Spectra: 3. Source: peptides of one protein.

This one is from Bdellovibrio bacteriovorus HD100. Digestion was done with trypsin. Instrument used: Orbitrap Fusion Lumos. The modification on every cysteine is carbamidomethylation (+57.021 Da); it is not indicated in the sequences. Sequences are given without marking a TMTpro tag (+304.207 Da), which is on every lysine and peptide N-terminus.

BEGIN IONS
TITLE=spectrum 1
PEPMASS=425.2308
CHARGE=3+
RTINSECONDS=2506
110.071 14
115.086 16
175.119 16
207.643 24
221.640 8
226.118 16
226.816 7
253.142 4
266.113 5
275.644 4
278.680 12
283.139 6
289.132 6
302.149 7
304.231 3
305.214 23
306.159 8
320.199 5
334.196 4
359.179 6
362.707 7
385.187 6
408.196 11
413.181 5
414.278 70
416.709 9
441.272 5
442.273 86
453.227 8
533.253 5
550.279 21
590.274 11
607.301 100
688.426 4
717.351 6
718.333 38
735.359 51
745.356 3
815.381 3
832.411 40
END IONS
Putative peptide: HPQGPFMR [almost certain, 99%]
Ion assignments:
ion	m/z
y5	607.301
b1	442.273
a1	414.278
y6	735.359
y7	832.411
y6-NH3	718.333
intact tag	305.214
y4	550.279
internal PQ	226.118
y1	175.119
imm H	110.071
y5-NH3	590.274
y7-NH3++	408.196
y7++	416.709
b1++	221.640
y3	453.227
y2	306.159
internal GPF	302.149
b4++	362.707
internal PQG	283.139
y2-NH3	289.132
y4-NH3	533.253
y4++	275.644
b3++	334.196
y7-NH3	815.381

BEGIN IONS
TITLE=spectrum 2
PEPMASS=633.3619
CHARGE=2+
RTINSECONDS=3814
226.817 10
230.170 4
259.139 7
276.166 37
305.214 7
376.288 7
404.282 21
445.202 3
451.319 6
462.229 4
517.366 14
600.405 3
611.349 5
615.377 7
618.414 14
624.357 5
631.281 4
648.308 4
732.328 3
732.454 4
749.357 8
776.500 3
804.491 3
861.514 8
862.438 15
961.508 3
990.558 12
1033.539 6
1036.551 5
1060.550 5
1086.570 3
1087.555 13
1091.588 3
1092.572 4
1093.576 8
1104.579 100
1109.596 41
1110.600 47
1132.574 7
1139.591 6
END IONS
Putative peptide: VITWGETR [almost certain, 99%]
Ion assignments:
ion	m/z
y2	276.166
b1	404.282
y7	862.438
b2	517.366
b3	618.414
b6	990.558
b5	861.514
y6	749.357
a1	376.288
y2-NH3	259.139
intact tag	305.214
prec-H2O++	624.357
y4	462.229
y5	648.308
y5-NH3	631.281
y6-NH3	732.328
a4	776.500
b3-H2O	600.405
b4	804.491
y4-NH3	445.202

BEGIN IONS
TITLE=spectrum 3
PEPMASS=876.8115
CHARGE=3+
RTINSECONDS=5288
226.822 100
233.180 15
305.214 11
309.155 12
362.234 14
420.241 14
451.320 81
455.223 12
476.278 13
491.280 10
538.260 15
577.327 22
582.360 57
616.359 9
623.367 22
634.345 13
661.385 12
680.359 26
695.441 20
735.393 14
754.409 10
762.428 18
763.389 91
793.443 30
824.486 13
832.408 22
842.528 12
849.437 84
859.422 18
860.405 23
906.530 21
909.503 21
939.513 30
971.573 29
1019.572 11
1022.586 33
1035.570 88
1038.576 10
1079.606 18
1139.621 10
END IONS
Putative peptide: DAGITFIGPTVANIEAMGDK [almost certain, 99%]
Ion assignments:
ion	m/z
y1	451.320
b7	1022.586
y3	623.367
b6	909.503
b8	1079.606
b5	762.428
b1	420.241
b4	661.385
intact tag	305.214
b2	491.280
y4	754.409

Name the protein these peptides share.
Pyruvate carboxylase (Bd3861, Q6MGR3).

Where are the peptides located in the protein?
DAGITFIGPTVANIEAMGDK (99-118), HPQGPFMR (362-369), VITWGETR (391-398).

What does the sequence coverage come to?
Coverage by residue: 36 of 500 (7%).